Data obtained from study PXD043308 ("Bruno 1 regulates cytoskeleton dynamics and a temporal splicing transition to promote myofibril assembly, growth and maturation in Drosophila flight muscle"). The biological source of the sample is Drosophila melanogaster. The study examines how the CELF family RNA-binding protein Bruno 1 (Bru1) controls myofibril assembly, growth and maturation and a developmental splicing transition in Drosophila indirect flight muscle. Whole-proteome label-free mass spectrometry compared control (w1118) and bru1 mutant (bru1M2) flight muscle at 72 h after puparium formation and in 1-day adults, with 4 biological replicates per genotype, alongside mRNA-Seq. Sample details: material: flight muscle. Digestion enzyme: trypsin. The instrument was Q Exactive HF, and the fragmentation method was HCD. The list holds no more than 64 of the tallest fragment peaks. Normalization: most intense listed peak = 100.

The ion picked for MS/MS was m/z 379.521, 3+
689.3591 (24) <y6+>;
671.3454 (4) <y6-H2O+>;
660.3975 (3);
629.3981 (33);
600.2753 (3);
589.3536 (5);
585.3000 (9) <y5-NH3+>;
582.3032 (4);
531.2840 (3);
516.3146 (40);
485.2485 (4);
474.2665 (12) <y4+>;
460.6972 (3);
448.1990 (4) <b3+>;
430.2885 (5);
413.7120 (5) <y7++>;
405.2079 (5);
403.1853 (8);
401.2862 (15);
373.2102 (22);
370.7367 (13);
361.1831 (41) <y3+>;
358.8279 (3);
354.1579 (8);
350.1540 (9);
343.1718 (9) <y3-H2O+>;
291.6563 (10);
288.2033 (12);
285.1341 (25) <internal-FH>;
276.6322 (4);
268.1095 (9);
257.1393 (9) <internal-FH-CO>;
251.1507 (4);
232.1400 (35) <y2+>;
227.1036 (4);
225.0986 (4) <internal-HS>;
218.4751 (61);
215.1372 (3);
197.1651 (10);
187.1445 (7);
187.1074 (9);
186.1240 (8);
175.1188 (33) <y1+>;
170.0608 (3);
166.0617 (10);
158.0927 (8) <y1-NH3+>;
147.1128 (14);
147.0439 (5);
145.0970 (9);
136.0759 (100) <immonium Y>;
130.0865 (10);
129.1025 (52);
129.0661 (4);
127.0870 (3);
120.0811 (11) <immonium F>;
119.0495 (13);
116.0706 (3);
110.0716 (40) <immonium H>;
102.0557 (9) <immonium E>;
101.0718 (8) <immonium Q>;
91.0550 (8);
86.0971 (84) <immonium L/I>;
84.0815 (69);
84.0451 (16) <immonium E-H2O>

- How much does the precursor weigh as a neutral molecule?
  1135.541 Da, which is the difference m/z − 1.00728 multiplied by 3.

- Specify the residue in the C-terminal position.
  Arginine [R].

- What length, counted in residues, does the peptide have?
  9 residues in total.

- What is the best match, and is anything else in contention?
  YFHSQIEGR
How sure: 99%

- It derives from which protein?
  Peroxidase (Pxd, Q01603), residues 435 to 443; number of other genes with the same peptide: 1.

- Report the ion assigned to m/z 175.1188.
  m/z 175.1188 is labelled y1+, which refers to the last residue (R), charge 1+.

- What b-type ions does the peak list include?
  b3.

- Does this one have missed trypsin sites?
  No missed cleavages.